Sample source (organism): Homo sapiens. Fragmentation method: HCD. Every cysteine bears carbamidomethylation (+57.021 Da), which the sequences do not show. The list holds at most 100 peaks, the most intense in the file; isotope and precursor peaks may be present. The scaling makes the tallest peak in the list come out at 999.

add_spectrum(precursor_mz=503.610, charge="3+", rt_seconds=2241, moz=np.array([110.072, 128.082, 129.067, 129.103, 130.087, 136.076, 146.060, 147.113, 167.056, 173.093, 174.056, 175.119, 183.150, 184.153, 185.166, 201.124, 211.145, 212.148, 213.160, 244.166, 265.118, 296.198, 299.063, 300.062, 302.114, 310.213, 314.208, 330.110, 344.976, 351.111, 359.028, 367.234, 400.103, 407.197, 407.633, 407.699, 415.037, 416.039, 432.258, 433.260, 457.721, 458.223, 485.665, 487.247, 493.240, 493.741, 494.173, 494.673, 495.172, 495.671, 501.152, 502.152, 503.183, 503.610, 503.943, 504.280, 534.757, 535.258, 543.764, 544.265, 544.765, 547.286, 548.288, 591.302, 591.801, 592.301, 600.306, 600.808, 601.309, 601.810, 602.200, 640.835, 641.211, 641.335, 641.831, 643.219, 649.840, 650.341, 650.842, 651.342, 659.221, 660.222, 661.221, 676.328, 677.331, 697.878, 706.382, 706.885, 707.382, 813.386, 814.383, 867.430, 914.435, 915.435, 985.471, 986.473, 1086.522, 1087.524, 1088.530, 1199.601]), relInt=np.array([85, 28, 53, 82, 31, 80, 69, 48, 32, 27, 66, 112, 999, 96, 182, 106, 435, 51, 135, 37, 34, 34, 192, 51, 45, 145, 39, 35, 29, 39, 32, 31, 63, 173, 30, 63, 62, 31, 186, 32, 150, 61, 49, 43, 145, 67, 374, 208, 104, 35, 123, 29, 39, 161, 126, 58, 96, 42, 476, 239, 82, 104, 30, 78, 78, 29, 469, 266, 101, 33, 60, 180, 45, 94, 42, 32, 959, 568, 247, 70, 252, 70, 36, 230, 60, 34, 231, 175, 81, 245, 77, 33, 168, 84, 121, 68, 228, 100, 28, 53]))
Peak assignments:
175.12	y1+
432.26	y3+
547.29	y4+
676.33	y5+
813.39	y6+
407.20	y6++
914.44	y7+
457.72	y7++
985.47	y8+
493.24	y8++
1086.52	y9+
543.76	y9++
1199.60	y10+
600.31	y10++
649.84	y11++
706.38	y12++
211.15	b2+
310.21	b3+
534.76	y9-H2O++
591.30	y10-H2O++
640.84	y11-H2O++
183.15	a2+
503.61	precursor+++
173.09	TA internal
185.17	IV-CO internal
213.16	IV internal
296.20	VLT-H2O internal
314.21	VLT internal
110.07	imm H
184.15	a2+ M+1
212.15	b2+ M+1
407.70	y6++ M+1
433.26	y3+ M+1
458.22	y7++ M+1
493.74	y8++ M+1
503.94	precursor+++ M+1
504.28	precursor+++ M+2
535.26	y9-H2O++ M+1
544.27	y9++ M+1
544.77	y9++ M+2
548.29	y4+ M+1
591.80	y10-H2O++ M+1
592.30	y10-H2O++ M+2
600.81	y10++ M+1
601.31	y10++ M+2
601.81	y10++ M+3
641.34	y11-H2O++ M+1
641.83	y11-H2O++ M+2
650.34	y11++ M+1
650.84	y11++ M+2
651.34	y11++ M+3
677.33	y5+ M+1
706.89	y12++ M+1
707.38	y12++ M+2
814.38	y6+ M+1
915.44	y7+ M+1
986.47	y8+ M+1
1087.52	y9+ M+1
1088.53	y9+ M+2
Likeliest peptide: PIVLTATHEDKER
P(correct): 0.99
PTMs: none
Elemental formula: C65H109N19O22
Calculated mass: 1507.7995 Da
Stretches of unproven order: K11-E12